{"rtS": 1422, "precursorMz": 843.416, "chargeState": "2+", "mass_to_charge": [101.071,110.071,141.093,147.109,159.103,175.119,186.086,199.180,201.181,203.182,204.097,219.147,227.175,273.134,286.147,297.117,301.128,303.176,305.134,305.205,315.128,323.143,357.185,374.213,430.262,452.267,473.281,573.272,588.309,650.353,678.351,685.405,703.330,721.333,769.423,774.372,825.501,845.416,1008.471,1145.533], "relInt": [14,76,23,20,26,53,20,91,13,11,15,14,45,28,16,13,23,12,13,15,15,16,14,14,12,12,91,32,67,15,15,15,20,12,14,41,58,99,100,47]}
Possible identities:
  LIEGQHYAADDVAQR | secure
Modifications: none; Molecular formula: C72H112N22O25; Monoisotopic mass: 1684.8169 Da; Backbone bonds with an ion: 11 of 14; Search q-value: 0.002; From protein: Spectrin alpha chain (C7M84_018870, A0A3R7LUE4); Location: 537-551; Taxon: Penaeus vannamei; Precursor neutral mass: 1684.817 Da; Residues the ladder does not order: E3-Q5
Peak assignments: y9+ at 1008.471, y8+ at 845.416, y4+ at 473.281, a2+ at 199.180, immonium H at 110.071, y5+ at 588.309, y1+ at 175.119, y10+ at 1145.533, b2+ at 227.175, y7+ at 774.372, y10++ at 573.272, HY-CO internal at 273.134, HY internal at 301.128, y6+ at 703.330, GQ internal at 186.086, y2-NH3+ at 286.147, GQH internal at 323.143, b6+ at 678.351, EGQ internal at 315.128, immonium Q at 101.071, y3+ at 374.213, y3-NH3+ at 357.185, EGQ-H2O internal at 297.117, y2+ at 303.176

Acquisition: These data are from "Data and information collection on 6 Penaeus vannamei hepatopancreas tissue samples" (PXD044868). The specimen is from Penaeus vannamei. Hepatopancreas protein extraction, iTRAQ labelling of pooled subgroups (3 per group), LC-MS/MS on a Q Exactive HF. The sample: material: hepatopancreas; treatment: white spot syndrome virus infection; time: 12 h post infection. The digesting enzyme was trypsin. Spectra from Q Exactive HF.